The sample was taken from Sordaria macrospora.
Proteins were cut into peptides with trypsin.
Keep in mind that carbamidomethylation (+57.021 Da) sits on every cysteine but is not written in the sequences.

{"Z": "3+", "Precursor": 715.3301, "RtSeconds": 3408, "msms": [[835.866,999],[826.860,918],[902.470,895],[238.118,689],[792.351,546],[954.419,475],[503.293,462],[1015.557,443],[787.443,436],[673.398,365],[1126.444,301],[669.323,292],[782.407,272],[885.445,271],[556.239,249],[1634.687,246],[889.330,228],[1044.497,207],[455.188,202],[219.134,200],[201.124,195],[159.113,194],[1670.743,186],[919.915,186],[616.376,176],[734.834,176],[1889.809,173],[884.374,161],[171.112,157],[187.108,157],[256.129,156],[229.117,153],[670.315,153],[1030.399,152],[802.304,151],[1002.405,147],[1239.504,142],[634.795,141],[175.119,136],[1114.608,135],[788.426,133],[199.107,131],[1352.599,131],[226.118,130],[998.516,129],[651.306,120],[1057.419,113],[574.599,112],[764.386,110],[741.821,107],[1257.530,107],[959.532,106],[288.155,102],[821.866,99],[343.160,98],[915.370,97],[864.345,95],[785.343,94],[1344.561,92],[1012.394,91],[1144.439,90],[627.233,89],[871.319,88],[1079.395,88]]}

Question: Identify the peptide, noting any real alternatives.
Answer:
#1 TPQNDLIFDSHAEDSPASVT	near certain

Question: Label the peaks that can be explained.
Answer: 159.11 = internal SV-CO, 171.11 = a2+, 187.11 = internal SV, 199.11 = b2+, 201.12 = y2-H2O+, 219.13 = y2+, 226.12 = internal PQ, 229.12 = internal DL, 238.12 = internal SPA-H2O, 256.13 = internal SPA, 288.16 = y3-H2O+, 343.16 = internal NDL, 455.19 = internal PQND, 556.24 = b5+, 634.80 = b11++, 651.31 = b6-H2O+, 669.32 = b6+, 670.32 = b12++, 734.83 = b13++, 764.39 = b7-H2O+, 782.41 = b7+, 792.35 = b14++, 826.86 = b15-H2O++, 835.87 = b15++, 919.92 = b17++, 954.42 = b18-H2O++, 1044.50 = b9+, 1344.56 = y13-H2O+, 1670.74 = b15+

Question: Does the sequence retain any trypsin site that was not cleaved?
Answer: Zero missed sites.

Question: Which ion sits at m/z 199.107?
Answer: At m/z 199.107: b2+, corresponding to the first 2 residues (TP), charge 1+.

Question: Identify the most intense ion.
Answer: Ion b15++ is the peak at m/z 835.866: the first 15 residues (TPQNDLIFDSHAEDS), charge 2+.

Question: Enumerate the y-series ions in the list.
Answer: y2.